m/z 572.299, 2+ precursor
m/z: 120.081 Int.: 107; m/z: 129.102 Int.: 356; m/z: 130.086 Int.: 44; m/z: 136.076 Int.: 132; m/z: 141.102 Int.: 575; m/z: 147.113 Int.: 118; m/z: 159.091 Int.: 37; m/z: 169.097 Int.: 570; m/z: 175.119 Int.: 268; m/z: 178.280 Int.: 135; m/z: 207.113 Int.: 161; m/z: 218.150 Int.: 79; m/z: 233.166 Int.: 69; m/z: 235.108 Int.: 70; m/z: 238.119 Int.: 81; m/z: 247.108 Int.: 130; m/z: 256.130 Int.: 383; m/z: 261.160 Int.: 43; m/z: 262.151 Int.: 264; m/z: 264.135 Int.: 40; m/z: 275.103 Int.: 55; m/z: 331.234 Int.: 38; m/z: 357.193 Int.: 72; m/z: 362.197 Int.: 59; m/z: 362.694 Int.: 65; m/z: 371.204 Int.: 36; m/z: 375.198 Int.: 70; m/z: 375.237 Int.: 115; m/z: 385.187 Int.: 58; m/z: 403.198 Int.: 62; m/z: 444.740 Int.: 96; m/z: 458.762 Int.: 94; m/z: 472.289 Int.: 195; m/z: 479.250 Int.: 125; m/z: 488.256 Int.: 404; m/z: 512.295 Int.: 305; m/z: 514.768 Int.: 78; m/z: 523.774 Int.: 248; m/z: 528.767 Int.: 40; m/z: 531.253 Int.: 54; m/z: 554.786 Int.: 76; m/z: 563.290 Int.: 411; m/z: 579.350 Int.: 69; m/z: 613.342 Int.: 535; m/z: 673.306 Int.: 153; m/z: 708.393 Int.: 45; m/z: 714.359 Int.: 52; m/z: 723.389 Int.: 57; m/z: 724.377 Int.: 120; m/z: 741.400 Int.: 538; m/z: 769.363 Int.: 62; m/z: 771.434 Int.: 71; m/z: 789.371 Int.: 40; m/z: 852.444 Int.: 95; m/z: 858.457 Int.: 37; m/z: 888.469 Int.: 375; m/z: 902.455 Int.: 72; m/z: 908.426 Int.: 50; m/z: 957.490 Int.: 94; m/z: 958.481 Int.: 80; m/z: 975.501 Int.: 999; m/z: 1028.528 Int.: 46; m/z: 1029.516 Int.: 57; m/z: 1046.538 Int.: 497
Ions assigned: 175.119 [y1] | 262.151 [y2] | 375.237 [y3] | 512.295 [y4] | 613.342 [y5] | 741.400 [y6] | 371.204 [y6(2+)] | 888.469 [y7] | 444.740 [y7(2+)] | 975.501 [y8] | 488.256 [y8(2+)] | 1046.538 [y9] | 523.774 [y9(2+)] | 169.097 [b2] | 256.130 [b3] | 403.198 [b4] | 531.253 [b5] | 769.363 [b7] | 385.187 [b7(2+)] | 723.389 [y6-H2O] | 724.377 [y6-NH3] | 362.197 [y6-H2O(2+)] | 362.694 [y6-NH3(2+)] | 957.490 [y8-H2O] | 958.481 [y8-NH3] | 479.250 [y8-H2O(2+)] | 1028.528 [y9-H2O] | 1029.516 [y9-NH3] | 514.768 [y9-H2O(2+)] | 238.119 [b3-H2O] | 141.102 [a2] | 563.290 [prec-H2O(2+)] | 207.113 [internal SF-CO] | 235.108 [internal SF] | 120.081 [Imm-F]
Putative IDs: {"PASFQTHISR": "secure"}
Molecular formula: C50H78N16O15
Calculated mass: 1142.5833 Da
Matched intensity: 76%
Cleavages seen: 9 of 9
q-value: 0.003
Organism: Mus musculus
Precursor neutral mass: 1142.583 Da
Residues whose order the peaks leave open: none

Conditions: Sample: Mus musculus. The sample: material: chromatoid body from testis; genotype: control (Smg6 floxed, Ngn3-Cre negative); extract: DDX4 immunoprecipitation (chromatoid body isolation). The digestion used trypsin. Instrument: LTQ Orbitrap Elite, HCD.